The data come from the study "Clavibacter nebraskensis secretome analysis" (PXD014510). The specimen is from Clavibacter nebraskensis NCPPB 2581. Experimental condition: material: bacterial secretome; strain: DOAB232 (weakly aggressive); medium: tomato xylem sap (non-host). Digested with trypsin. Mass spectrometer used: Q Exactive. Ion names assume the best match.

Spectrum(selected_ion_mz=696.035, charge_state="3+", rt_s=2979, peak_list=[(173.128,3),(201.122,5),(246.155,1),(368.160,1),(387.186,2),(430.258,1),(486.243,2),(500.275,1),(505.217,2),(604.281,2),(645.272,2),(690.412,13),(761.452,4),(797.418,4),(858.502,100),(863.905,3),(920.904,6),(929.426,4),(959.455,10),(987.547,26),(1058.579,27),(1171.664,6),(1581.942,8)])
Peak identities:
y6+	690.412
y7+ +A	761.452
y8+ +P	858.502
y9+ +E	987.547
y10+ +A	1058.579
y11+ +I	1171.664
b2+ +SL	201.122
b4+ +AD	387.186
a2+	173.128
Top candidate: SLADVAGGPM(ox)IAEPASTILTR (90%)
Modified residues: oxidation on M10; Matched intensity: 79%; Source protein: Peptide ABC transporter, substrate-binding lipoprotein (bldKB, A0AAI8ZGW7); Residues: 336-356; Observed mass: 2085.083 Da; Order not fixed by the main ion series: S1-L2, A3-D4, V5-M10, S16-R21